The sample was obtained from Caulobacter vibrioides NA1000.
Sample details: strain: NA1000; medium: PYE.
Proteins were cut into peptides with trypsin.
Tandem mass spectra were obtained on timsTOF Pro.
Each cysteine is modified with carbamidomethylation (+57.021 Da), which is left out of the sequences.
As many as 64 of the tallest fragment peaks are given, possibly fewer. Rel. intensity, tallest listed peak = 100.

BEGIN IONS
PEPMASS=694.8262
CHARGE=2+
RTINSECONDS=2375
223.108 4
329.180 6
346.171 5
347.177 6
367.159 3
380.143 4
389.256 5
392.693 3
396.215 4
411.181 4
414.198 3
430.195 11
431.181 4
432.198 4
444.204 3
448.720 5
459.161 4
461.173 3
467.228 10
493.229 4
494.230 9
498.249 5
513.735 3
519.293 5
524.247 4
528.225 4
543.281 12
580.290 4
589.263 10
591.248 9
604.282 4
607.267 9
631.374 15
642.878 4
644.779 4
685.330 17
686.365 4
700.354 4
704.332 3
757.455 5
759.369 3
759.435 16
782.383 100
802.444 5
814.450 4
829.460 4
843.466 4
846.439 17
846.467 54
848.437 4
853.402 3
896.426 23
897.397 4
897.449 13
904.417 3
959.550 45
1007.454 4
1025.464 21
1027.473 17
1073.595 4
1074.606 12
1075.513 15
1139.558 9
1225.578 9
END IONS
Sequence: YSIENPFAYER
Probability: 99%
Formula: C64H89N15O20
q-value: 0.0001
Precursor neutral mass: 1387.638 Da
Order taken from the database: S2-I3, F7-A8, Y9-R11
Peak identities:
223.11: a2
346.17: b3-H2O
448.72: y7++
467.23: y3
493.23: b4
589.26: b5-H2O
604.28: y10-H2O++
607.27: b5
685.33: y5
704.33: b6
782.38: y6
896.43: y7
904.42: b8-H2O
1007.45: y8-H2O
1025.46: y8
1225.58: y10
Looks chimeric with: SDLNLSQIETIR (2+, m/z 694.87): b4 430.20, b5 543.28, y5 631.37, y6 759.44, y7 846.47, y8 959.55, y9 1073.60